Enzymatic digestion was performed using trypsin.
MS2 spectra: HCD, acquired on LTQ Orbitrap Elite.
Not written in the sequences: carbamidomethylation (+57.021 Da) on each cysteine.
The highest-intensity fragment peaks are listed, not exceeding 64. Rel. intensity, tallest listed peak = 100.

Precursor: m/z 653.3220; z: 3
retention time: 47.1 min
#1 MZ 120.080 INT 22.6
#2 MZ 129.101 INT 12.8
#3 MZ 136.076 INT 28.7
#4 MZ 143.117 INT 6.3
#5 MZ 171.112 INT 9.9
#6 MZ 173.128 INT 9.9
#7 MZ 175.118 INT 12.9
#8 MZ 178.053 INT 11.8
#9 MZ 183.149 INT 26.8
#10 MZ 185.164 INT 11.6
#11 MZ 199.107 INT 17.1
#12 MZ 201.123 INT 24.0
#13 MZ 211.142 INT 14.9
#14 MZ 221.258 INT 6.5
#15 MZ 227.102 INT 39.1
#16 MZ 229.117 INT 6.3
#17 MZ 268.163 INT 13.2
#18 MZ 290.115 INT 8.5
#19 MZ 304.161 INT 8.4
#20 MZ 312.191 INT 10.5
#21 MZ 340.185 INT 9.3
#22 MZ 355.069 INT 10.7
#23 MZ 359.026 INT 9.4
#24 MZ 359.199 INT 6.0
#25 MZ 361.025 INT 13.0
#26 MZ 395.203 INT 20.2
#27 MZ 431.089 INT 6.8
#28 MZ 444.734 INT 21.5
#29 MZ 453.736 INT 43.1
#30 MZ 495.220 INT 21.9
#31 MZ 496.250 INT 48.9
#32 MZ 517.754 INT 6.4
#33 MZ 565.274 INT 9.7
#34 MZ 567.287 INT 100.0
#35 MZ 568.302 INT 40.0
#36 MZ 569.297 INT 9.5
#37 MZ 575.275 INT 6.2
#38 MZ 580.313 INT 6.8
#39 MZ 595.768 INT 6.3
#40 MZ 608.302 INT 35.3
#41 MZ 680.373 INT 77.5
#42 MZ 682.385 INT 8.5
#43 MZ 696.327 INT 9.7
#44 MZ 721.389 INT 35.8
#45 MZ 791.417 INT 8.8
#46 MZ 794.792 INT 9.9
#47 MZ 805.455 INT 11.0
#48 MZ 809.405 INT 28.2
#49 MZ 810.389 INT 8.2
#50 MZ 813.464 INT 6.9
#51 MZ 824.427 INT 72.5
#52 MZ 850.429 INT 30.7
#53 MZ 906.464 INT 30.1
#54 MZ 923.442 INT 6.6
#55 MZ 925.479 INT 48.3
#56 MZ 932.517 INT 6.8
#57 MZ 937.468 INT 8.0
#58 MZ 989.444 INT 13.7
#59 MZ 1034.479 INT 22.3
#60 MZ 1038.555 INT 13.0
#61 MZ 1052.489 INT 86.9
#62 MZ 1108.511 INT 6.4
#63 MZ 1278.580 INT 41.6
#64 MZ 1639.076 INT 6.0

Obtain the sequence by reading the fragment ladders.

Neutral precursor mass: 1956.944 Da, from m/z 653.3220 at charge 3+.

y series, reading in from the C-terminus, initial value water plus a proton (19.018):
y1 175.118: +156.100 = R
y3 395.203: +220.085 = a gap that fits G + Y (order open)
y4 496.250: +101.047 = T
y5 567.287: +71.037 = A
y6 680.373: +113.086 = L/I
y7 809.405: +129.032 = E
y8 906.464: +97.059 = P
y10 1108.511: +202.047 = a gap that fits D + S (order open)
MH+ exceeds the last y ion by 849.44, corresponding to a stretch that the mass alone does not identify

b series, read from the N-terminus, beginning at a proton (1.007):
b2 229.117: +228.110 = a gap that fits D + L/I, or E + V, or M + P (order open)
b4 495.220: +266.103 = a gap that fits E + H (order open)
b5 608.302: +113.082 = L/I
b6 721.389: +113.087 = L/I
b7 850.429: +129.040 = E
b8 937.468: +87.039 = S
b9 1052.489: +115.021 = D
b11 1278.580: +226.091 = a gap that fits E + P (order open)

Sequence with mass gaps: {228.110}{266.103}LLESDPELAT{220.085}R. L is written for L/I.

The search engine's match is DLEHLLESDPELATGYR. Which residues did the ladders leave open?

DL weighs 228.111, for the gap of 228.110.
EH weighs 266.102, for the gap of 266.103.
GY weighs 220.085, for the gap of 220.085.
Peptide mass: 1956.943 Da (calculated).

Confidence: 99%
Fragment ions: 136.08 imm. Y | 175.12 y1 | 199.11 internal PE-28 | 201.12 a2 | 227.10 internal PE | 229.12 b2 | 340.19 internal PEL | 395.20 y3 | 444.73 y8-18^2 | 453.74 y8^2 | 495.22 b4 | 496.25 y4 | 567.29 y5 | 575.28 b10^2 | 608.30 b5 | 680.37 y6 | 696.33 b12^2 | 721.39 b6 | 809.41 y7 | 850.43 b7 | 906.46 y8 | 937.47 b8 | 1034.48 b9-18 | 1052.49 b9 | 1108.51 y10 | 1278.58 b11